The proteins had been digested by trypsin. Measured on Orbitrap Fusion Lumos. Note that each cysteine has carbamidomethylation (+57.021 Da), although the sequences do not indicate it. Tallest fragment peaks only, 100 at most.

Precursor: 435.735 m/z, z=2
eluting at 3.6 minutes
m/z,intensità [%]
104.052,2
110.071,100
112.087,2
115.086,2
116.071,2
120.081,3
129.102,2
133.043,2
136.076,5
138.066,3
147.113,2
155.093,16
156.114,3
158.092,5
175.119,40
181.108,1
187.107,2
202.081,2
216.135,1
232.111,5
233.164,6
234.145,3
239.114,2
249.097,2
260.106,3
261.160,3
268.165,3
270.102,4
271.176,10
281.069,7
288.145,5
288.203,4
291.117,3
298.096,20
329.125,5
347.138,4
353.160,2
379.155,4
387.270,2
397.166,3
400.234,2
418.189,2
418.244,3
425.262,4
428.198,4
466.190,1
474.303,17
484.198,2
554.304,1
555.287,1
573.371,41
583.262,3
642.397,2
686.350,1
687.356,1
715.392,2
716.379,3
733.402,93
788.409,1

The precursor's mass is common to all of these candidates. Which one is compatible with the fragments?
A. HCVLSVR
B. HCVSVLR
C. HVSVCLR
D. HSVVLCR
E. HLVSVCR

Candidate B: HCVSVLR.

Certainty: 99%
Ion assignments: 110.071 [imm H] | 112.087 [imm R-NH3] | 133.043 [imm C(cam)] | 158.092 [y1-NH3] | 175.119 [y1] | 187.107 [int VS] | 232.111 [int CV-CO] | 260.106 [int CV] | 270.102 [a2] | 271.176 [y2-NH3] | 288.203 [y2] | 298.096 [b2] | 329.125 [int CVS-H2O] | 347.138 [int CVS] | 379.155 [b3-H2O] | 387.270 [y3] | 397.166 [b3] | 466.190 [b4-H2O] | 474.303 [y4] | 484.198 [b4] | 573.371 [y5] | 583.262 [b5] | 715.392 [y6-H2O] | 716.379 [y6-NH3] | 733.402 [y6]